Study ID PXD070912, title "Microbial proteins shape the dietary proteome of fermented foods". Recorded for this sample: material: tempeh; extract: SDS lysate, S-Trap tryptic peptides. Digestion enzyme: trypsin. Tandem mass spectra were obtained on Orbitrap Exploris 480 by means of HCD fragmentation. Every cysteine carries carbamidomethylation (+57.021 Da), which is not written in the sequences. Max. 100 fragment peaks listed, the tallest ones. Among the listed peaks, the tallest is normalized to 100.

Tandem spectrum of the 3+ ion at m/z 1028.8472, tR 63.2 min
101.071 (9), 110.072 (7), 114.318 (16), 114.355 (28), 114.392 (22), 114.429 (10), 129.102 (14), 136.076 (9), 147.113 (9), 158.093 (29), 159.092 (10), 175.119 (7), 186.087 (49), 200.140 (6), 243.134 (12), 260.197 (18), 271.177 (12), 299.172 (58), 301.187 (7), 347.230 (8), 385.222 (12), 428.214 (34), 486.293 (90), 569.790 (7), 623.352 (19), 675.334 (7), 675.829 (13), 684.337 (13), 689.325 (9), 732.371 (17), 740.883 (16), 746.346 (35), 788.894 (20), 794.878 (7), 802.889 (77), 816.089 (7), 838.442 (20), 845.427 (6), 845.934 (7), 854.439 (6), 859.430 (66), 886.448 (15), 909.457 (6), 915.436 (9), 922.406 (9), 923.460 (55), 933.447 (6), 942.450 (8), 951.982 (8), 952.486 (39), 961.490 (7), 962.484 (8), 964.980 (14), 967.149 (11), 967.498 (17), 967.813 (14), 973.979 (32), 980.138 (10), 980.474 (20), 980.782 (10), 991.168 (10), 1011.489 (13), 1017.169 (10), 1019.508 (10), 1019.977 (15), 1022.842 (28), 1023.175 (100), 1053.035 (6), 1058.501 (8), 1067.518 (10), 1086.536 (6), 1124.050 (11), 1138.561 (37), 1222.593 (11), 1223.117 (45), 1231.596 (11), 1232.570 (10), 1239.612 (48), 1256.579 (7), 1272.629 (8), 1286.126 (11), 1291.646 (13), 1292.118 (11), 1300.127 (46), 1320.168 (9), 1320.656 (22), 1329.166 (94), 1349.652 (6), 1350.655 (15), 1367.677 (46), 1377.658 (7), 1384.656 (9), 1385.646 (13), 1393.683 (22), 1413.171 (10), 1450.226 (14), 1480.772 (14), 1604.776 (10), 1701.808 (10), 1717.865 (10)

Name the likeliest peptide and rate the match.
NALEPDHRVESEGGLIQTWNSQHPELK, probability 99%

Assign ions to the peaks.
147.113  y1
260.197  y2
486.293  y4
623.352  y5
838.442  y7
952.486  y8
1138.561  y9
569.790  y9++
1239.612  y10
1367.677  y11
684.337  y11++
1480.772  y12
740.883  y12++
854.439  y15++
962.484  y17++
1223.117  y21++
1329.166  y23++
1393.683  y24++
1450.226  y25++
967.149  y25+++
186.087  b2
299.172  b3
428.214  b4
933.447  b8
1377.658  b12
689.325  b12++
746.346  b14++
1604.776  b15
802.889  b15++
1717.865  b16
859.430  b16++
923.460  b17++
973.979  b18++
1124.050  b20++
1231.596  b22++
1300.127  b23++
1413.171  b25++
129.102  y1-H2O
1222.593  y10-NH3
1349.652  y11-H2O
1350.655  y11-NH3
675.334  y11-H2O++
675.829  y11-NH3++
732.371  y12-NH3++
845.934  y15-NH3++
1320.168  y23-H2O++
1320.656  y23-NH3++
915.436  b8-H2O
964.980  b18-H2O++
1058.501  b19-NH3++
158.093  a2
271.177  a3
1022.842  precursor-H2O+++
1023.175  precursor-NH3+++
243.134  internal-LE
385.222  internal-RVE
101.071  immonium Q
110.072  immonium H
159.092  immonium W